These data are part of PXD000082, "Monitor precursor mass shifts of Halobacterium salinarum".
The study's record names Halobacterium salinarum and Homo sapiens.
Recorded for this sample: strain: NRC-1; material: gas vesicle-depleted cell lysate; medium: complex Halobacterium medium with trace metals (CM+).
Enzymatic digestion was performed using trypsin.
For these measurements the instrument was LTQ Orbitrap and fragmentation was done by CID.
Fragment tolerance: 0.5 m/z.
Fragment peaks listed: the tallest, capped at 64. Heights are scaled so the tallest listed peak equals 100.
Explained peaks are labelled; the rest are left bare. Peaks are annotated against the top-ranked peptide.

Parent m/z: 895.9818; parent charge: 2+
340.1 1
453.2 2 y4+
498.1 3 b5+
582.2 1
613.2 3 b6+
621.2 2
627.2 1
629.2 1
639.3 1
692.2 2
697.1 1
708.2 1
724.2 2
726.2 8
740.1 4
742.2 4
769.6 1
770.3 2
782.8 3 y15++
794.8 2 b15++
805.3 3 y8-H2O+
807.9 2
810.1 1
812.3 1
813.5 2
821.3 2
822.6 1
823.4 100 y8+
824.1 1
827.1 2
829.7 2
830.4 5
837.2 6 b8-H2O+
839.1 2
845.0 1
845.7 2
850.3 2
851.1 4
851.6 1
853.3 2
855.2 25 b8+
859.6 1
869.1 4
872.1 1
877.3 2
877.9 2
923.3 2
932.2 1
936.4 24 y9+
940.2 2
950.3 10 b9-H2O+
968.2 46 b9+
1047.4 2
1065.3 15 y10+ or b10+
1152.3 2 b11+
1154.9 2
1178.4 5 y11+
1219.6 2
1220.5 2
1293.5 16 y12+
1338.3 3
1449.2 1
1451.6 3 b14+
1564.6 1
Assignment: ILDGVDLEIPSGEIHAL
Certainty: 99%
Not ruled out: none
PTMs: none
Chemical formula: C80H131N19O27
Error: +1.6 ppm
Bond coverage: 9 of 16
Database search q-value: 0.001
Taxon: Halobacterium salinarum
Residues the ladder does not order: D3-V5, L7-E8, P10-S11, G12-E13, A16-L17